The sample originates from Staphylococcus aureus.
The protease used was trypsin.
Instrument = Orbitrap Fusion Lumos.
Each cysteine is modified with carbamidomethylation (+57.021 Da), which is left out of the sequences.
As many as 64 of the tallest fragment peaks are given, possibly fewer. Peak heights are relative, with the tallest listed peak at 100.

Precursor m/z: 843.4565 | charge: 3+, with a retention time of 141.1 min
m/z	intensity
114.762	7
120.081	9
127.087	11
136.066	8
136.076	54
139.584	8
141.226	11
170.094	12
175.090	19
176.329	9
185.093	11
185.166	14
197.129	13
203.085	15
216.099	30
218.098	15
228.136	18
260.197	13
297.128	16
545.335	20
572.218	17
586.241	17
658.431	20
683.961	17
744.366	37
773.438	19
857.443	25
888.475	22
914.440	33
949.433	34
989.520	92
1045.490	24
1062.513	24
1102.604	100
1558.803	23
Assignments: y2 = 260.197, y5 = 545.335, y7 = 773.438, y8 = 888.475, y9 = 989.520, y10 = 1102.604, y15 = 1558.803, b2 = 203.085, b7 = 744.366, b8 = 857.443, a2 = 175.090, internal QV = 228.136
Match: AMLEDLAILTGAQVITDDLGLDLK, probability 90%
Formula: C111H190N26O38S
Calculated monoisotopic mass: 2527.3455 Da
Precursor mass error: +0.9 ppm
Matched intensity: 49%
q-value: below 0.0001
Precursor neutral mass: 2527.348 Da